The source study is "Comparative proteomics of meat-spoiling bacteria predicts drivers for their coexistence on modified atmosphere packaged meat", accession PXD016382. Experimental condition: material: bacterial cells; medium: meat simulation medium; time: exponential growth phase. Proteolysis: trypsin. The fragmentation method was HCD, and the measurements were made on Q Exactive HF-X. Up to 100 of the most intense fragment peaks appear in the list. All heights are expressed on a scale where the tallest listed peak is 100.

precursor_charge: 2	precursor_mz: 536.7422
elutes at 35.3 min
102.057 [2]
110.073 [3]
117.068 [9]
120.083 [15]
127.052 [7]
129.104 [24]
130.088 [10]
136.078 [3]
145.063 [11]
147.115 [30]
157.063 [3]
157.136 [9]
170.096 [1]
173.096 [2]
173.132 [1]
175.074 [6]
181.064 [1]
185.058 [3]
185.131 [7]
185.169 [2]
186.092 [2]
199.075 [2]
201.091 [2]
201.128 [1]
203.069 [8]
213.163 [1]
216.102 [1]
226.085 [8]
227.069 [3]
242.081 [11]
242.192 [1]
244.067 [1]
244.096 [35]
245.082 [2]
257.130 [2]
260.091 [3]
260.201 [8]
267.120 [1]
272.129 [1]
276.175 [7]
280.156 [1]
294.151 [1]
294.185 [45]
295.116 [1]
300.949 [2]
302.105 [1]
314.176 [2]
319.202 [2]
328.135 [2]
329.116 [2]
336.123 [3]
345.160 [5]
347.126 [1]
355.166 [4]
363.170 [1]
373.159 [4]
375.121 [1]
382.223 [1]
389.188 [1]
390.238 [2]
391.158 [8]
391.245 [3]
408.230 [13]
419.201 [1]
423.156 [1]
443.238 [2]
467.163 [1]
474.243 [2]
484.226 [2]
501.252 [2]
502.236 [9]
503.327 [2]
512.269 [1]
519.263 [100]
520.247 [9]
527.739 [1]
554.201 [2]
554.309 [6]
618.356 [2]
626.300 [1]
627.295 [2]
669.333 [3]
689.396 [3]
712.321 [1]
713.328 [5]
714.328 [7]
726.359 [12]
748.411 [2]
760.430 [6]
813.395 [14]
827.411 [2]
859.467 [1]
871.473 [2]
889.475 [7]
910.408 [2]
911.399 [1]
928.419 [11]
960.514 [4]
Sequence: GSDSGDYMLK [99%]
Formula: C44H69N11O18S
Theoretical neutral mass: 1071.4543 Da
Explained intensity: 32%
Cleavages seen: 8 of 9
Protein match: Putative aldehyde dehydrogenase AldA (BTBSAS_90104, A0A1D2JTI4)
Protein positions: 210-219
Species: Brochothrix thermosphacta
Residues the ladder does not order: G1-S2
Labelled peaks: y1 (147.115); y1-H2O (129.104); y7 (813.395); y6 (726.359); b2 (145.063); y8 (928.419); b3-H2O (242.081); y1-NH3 (130.088); a2 (117.068); y2 (260.201); b2-H2O (127.052); y4 (554.309); y6-NH3²⁺ (355.166); b3 (260.091); y5 (669.333); Imm-Y (136.078); y3 (391.245); internal-GDY (336.123); y8-H2O (910.408); b4-H2O (329.116); p-H2O²⁺ (527.739); b4 (347.126); y2-H2O (242.192); internal-DSGD (375.121); internal-SGDY (423.156); internal-GDYM (467.163); y8-NH3 (911.399)